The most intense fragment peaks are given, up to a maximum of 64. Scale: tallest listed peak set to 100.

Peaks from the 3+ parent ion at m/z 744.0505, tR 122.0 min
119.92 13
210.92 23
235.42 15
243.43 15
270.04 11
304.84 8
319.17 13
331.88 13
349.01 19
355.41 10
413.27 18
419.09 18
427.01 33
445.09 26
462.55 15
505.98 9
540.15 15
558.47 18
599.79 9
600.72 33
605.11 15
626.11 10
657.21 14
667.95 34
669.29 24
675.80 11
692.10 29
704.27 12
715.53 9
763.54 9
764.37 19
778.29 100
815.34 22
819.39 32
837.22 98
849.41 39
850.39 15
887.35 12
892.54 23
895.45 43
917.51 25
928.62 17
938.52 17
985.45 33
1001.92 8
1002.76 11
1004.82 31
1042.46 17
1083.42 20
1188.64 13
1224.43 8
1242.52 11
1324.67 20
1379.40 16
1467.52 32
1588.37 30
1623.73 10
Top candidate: DLESLFHRSEVELAAALSDK (firm, 99%)
Calculated mass: 2229.1277 Da
Intensity explained: 42%
Cleavages seen: 10 of 19
Species: Homo sapiens
Precursor neutral mass: 2229.130 Da
Fragment matches:
119.92 13 F immonium
210.92 23 b2-H2O
235.42 15 unknown
243.43 15 unknown
270.04 11 unknown
304.84 8 unknown
319.17 13 unknown
331.88 13 unknown
349.01 19 y3
355.41 10 unknown
413.27 18 unknown
419.09 18 unknown
427.01 33 b4-H2O
445.09 26 b4
462.55 15 unknown
505.98 9 unknown
540.15 15 b5-H2O
558.47 18 y15 3+ or b5
599.79 9 unknown
600.72 33 unknown
605.11 15 unknown
626.11 10 unknown
657.21 14 unknown
667.95 34 y18 3+
669.29 24 unknown
675.80 11 unknown
692.10 29 unknown
704.27 12 unknown
715.53 9 unknown
763.54 9 y14 2+
764.37 19 unknown
778.29 100 b13 2+
815.34 22 unknown
819.39 32 unknown
837.22 98 y15 2+
849.41 39 b15 2+
850.39 15 unknown
887.35 12 unknown
892.54 23 unknown
895.45 43 unknown
917.51 25 y9
928.62 17 unknown
938.52 17 unknown
985.45 33 b18 2+
1001.92 8 y18 2+
1002.76 11 unknown
1004.82 31 unknown
1042.46 17 b19 2+
1083.42 20 unknown
1188.64 13 unknown
1224.43 8 unknown
1242.52 11 unknown
1324.67 20 unknown
1379.40 16 unknown
1467.52 32 unknown
1588.37 30 unknown
1623.73 10 unknown

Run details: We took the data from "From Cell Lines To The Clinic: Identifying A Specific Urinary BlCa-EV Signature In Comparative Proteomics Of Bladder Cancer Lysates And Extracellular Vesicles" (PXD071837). Material from Homo sapiens was analysed. The protease used was trypsin. Acquisition details: instrument Orbitrap Eclipse, fragmentation HCD. Fragments were measured at unit resolution, so match them within 0.5 m/z.